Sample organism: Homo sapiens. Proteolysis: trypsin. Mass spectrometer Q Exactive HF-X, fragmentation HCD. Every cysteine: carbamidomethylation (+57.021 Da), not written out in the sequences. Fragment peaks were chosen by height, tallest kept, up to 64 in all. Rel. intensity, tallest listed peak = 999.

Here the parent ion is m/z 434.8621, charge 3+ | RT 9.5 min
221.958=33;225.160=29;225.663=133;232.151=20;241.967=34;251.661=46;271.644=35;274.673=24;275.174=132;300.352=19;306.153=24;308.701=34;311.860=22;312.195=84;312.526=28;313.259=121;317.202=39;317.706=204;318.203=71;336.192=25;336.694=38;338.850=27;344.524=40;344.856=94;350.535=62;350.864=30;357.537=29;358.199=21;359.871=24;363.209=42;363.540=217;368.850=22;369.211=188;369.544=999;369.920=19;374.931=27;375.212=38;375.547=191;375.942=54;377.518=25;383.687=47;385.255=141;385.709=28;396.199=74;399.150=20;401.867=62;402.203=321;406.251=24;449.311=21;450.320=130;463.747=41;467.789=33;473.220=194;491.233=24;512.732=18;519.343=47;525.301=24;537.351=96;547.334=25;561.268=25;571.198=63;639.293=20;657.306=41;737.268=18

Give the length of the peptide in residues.
Its length is 10 residues.

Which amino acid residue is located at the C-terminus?
Arginine, i.e. R.

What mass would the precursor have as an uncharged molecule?
1301.564 Da, i.e. (m/z − 1.00728) × 3.

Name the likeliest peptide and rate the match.
GDS[Phospho]R[Label:13C(6)]S[Phospho]PSHK[Label:2H(4)]R[Label:13C(6)] (very likely, 95%)

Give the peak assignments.
402.203 → parent-H3PO4^3
317.706 → y5^2
225.663 → y3^2
450.320 → y3
313.259 → y2
537.351 → y4
571.198 → b5-H3PO4
519.343 → y4-H2O
308.701 → y5-H2O^2
512.732 → b9-H3PO4^2

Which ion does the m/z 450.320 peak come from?
The ion y3 accounts for m/z 450.320: the last 3 residues (HKR), charge 1+.

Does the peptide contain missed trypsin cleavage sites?
Count: 0.

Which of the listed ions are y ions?
y2, y3, y4 and y5.

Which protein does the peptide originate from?
Serine/arginine repetitive matrix protein 2 (SRRM2, Q9UQ35), residues 2725 to 2734.